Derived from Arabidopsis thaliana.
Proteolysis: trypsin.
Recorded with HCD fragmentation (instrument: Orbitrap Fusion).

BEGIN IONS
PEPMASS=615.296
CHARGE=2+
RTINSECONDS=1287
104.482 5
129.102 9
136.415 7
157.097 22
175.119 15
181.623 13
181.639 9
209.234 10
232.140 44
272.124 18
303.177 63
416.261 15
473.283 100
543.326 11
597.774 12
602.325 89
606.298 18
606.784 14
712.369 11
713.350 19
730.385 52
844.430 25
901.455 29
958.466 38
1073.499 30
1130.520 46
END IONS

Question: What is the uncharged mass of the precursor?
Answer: The value is 1228.577 Da, the product of (m/z − 1.00728) and 2.

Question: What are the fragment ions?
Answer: 175.12 (y1 +R) | 232.14 (y2 +G) | 303.18 (y3 +A) | 416.26 (y4 +L) | 473.28 (y5 +G) | 602.33 (y6 +E) | 730.39 (y7 +Q) | 844.43 (y8 +N) | 901.46 (y9 +G) | 958.47 (y10 +G) | 1073.50 (y11 +D) | 1130.52 (y12 +G) | 157.10 (b2 +VG) | 272.12 (b3 +D) | 712.37 (y7-H2O) | 713.35 (y7-NH3) | 129.10 (a2) | 606.30 (p-H2O++) | 606.78 (p-NH3++)

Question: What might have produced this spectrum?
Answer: VGDGGNQEGLAGR - confident, 99%

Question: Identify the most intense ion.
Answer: At m/z 473.283: y5, corresponding to the last 5 residues (GLAGR), charge 1+.

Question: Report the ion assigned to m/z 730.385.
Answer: Peak m/z 730.385 -> y7: the last 7 residues (QEGLAGR), charge 1+.

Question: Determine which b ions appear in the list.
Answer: b2 and b3.

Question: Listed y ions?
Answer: y1, y2, y3, y4, y5, y6, y7, y8, y9, y10, y11 and y12.